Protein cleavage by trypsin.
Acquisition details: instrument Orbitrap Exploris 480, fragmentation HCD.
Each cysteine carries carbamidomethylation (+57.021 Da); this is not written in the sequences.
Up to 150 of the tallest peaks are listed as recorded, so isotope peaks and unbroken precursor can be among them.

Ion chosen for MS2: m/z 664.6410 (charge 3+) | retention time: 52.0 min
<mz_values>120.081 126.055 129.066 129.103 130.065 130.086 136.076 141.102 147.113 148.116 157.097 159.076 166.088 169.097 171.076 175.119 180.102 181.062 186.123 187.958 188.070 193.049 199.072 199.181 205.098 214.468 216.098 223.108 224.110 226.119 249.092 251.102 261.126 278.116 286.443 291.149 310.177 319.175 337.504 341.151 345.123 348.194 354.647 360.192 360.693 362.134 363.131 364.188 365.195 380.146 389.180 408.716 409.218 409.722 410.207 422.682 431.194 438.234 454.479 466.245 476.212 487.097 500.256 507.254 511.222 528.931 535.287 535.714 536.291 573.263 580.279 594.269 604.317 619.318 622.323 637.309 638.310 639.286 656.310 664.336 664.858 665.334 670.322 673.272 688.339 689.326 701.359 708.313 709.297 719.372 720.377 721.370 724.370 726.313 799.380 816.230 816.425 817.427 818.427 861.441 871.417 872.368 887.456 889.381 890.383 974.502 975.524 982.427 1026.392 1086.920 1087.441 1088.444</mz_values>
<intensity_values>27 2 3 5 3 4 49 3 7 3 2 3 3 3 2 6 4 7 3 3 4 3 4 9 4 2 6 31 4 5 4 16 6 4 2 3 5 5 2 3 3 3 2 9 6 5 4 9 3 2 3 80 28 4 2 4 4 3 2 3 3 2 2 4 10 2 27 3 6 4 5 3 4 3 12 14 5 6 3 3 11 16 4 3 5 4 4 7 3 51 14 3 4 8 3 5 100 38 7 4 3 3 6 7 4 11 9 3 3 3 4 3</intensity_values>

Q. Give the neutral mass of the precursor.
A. (m/z − 1.00728) × 3 = 1990.901 Da.

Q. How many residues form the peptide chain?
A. 17 residues in total.

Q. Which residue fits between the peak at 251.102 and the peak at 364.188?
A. The gap is 113.086, which matches leucine or isoleucine (L/I), residue mass 113.084.

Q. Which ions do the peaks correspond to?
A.
147.113 → y1
310.177 → y2
438.234 → y3
535.287 → y4
622.323 → y5
719.372 → y6
360.192 → y6^2
816.425 → y7
408.716 → y7^2
887.456 → y8
974.502 → y9
871.417 → y15^2
251.102 → b2
364.188 → b3
511.222 → b4
726.313 → b6
889.381 → b7
129.103 → y1-H2O
130.086 → y1-NH3
604.317 → y5-H2O
701.359 → y6-H2O
708.313 → b6-H2O
709.297 → b6-NH3
1087.441 → b9-H2O
223.108 → a2
141.102 → internal-AP-CO
159.076 → internal-SA
169.097 → internal-AP
216.098 → internal-TN
226.119 → internal-PQ
249.092 → internal-M[+15.9949]T
261.126 → internal-LM[+15.9949]
278.116 → internal-NY
345.123 → internal-M[+15.9949]TN-H2O
362.134 → internal-YES-H2O
363.131 → internal-M[+15.9949]TN
380.146 → internal-YES
389.180 → internal-PQY
476.212 → internal-SPQY
507.254 → internal-PPSPQ
670.322 → internal-PPSPQY
136.076 → imm(Y)
224.110 → a2+i
360.693 → y6^2+i
409.218 → y7^2+i
409.722 → y7^2+2i
536.291 → y4+i
720.377 → y6+i
817.427 → y7+i
818.427 → y7+2i
890.383 → b7+i
1088.444 → b9-H2O+i

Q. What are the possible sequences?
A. SYLM[+15.9949]TNYESAPPSPQYK [0.99]

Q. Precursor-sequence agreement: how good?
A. The m/z calculates to 664.6400, so the error is +1.5 ppm.

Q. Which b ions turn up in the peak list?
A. b2, b3, b4, b6 and b7.

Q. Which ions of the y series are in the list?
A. y1, y2, y3, y4, y5, y6, y7, y8, y9 and y15.